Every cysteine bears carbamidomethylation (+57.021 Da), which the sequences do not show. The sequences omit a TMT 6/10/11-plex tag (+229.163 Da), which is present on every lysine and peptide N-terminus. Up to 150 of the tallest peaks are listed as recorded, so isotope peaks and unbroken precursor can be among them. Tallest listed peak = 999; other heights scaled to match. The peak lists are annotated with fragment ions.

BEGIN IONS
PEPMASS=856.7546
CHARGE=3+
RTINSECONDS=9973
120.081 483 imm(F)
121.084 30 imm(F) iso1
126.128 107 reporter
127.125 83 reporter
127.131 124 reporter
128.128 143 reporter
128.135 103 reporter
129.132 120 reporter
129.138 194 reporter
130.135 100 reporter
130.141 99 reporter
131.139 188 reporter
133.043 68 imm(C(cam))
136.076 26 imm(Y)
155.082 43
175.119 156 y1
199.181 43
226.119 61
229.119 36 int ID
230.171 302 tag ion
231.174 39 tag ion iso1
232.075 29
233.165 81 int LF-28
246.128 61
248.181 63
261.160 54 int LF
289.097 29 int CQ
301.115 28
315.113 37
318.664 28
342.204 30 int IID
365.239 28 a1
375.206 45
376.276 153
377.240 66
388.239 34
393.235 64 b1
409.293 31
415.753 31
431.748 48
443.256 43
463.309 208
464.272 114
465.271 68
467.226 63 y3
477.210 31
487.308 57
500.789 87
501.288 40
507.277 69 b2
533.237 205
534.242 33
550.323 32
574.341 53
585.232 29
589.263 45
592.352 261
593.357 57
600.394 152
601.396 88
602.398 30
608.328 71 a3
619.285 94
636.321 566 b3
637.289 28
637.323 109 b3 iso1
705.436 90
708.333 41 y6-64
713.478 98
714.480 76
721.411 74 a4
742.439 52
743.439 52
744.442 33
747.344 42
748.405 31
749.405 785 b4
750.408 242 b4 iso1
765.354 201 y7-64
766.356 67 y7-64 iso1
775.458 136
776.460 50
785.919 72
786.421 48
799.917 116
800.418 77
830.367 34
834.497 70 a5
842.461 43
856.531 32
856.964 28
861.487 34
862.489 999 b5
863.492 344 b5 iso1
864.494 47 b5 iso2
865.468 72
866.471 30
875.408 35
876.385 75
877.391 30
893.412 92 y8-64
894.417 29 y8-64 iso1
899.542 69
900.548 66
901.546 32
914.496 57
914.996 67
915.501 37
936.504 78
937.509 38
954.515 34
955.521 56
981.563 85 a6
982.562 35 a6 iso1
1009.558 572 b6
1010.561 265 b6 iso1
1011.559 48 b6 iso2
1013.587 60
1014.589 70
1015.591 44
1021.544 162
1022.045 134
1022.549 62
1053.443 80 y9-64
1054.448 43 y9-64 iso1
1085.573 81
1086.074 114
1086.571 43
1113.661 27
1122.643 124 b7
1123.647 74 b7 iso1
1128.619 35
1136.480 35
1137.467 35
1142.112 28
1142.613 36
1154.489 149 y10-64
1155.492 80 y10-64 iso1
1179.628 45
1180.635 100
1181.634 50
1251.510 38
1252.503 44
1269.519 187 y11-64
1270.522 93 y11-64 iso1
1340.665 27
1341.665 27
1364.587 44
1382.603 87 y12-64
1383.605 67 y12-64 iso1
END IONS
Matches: {"YNELLFIIDTCQGASM(ox)YER": 0.90}
PTMs: oxidation on M16; Molecular formula: C110[13C]4H175N26[15N]O36S2; Cleavages seen: 9 of 18; Organism: Homo sapiens
Likely also present: GTVLLADNVICPGAPDFLAHVR/3 at m/z 855.47, with b2 388.239, b3 487.308, b4 600.394, b5 713.478, y6 742.439, b7 899.542, y8 954.515, b8 1013.587, y11 1179.628

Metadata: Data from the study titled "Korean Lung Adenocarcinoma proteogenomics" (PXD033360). The sample comes from Homo sapiens. Conditions of this sample: material: lung tissue; clinical group: never-smoker lung adenocarcinoma without EGFR or ALK alteration; extract: tryptic peptides, high-pH reversed-phase fraction, global proteome; fraction: 8. Peptides were produced with trypsin as the protease. The measurements used Q Exactive as the mass spectrometer and HCD for fragmentation.